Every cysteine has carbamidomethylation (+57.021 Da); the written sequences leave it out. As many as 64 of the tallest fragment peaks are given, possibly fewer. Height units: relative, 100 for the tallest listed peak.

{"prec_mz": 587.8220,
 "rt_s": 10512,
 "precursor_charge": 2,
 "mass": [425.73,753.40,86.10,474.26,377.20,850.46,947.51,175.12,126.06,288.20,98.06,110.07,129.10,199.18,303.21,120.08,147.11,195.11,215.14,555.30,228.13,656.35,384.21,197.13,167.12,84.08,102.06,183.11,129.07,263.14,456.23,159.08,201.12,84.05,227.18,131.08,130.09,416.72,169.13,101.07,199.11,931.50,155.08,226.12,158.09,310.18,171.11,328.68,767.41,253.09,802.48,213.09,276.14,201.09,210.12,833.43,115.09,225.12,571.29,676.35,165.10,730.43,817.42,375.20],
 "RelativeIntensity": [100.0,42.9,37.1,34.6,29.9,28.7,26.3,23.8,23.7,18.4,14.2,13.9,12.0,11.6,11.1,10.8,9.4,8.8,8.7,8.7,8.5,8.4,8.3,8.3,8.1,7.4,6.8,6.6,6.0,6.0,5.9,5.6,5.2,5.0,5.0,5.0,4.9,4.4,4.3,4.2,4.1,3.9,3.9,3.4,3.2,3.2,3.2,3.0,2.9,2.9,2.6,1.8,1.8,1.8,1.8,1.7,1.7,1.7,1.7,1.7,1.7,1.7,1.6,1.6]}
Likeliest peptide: GAVPPPTVSGHR
Estimated probability: 0.99
Not ruled out: none in contention
PTMs: none | Calculated monoisotopic mass: 1173.6255 Da | Cleavages seen: 8 of 11 | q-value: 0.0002 | From protein: Microtubule associated protein 1A (MAP1A, A0ABI7Z5R3) | Organism: Felis catus | Residues the ladder does not order: G1-A2, S9-H11
Assignments: a_2 = 101.07 | Imm-H = 110.07 | b_2 = 129.07 | y_1-NH3 = 158.09 | internal-PP-CO = 167.12 | internal-VP-CO = 169.13 | internal-AV = 171.11 | y_1 = 175.12 | internal-TV-H2O = 183.11 | internal-PP = 195.11 | internal-VP = 197.13 | internal-PT = 199.11 | internal-TV = 201.12 | b_3-H2O = 210.12 | b_3 = 228.13 | y_6++ = 328.68 | y_7++ = 377.20 | y_8-H2O++ = 416.72 | y_8++ = 425.73 | y_4 = 456.23 | y_9++ = 474.26 | y_5 = 555.30 | y_6 = 656.35 | y_7 = 753.40 | y_8-NH3 = 833.43 | y_8 = 850.46 | y_9 = 947.51

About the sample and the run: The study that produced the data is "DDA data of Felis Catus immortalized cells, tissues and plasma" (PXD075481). In terms of species, the sample is from Felis catus. Sample details: material: brain tissue; health: healthy. Protease: trypsin. Setup: Q Exactive HF, HCD.